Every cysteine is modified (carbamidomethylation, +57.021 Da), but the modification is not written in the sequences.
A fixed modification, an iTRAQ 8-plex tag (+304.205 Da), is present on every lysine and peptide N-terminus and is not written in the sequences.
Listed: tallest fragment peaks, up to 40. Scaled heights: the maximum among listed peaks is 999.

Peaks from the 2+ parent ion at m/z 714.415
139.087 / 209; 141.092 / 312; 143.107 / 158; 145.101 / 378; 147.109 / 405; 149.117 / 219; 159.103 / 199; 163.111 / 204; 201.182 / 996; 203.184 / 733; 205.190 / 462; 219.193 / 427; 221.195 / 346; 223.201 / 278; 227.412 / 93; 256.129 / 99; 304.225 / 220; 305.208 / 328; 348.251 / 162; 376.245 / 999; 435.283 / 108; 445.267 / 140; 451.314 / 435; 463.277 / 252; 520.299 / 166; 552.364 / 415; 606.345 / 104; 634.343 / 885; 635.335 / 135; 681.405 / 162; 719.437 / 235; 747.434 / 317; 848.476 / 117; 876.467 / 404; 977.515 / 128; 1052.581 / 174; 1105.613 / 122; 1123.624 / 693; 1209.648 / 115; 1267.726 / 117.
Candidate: ASGNLETK
P(correct): 95%
Monoisotopic mass: 1426.8241 Da | Bonds covered: 7 of 7 | Neutral mass: 1426.815 Da | Stretches of unproven order: none
Annotated peaks: 348.251 -> a1, 376.245 -> b1, 435.283 -> a2, 445.267 -> b2-H2O, 451.314 -> y1, 463.277 -> b2, 520.299 -> b3, 552.364 -> y2, 606.345 -> a4, 634.343 -> b4, 681.405 -> y3, 747.434 -> b5, 848.476 -> a6, 876.467 -> b6, 977.515 -> b7, 1052.581 -> y7

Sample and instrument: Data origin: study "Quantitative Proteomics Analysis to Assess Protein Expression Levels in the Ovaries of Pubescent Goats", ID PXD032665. Sample organism: Capra hircus. Proteins were subjected to digestion with trypsin. Instrument of acquisition: Q Exactive HF.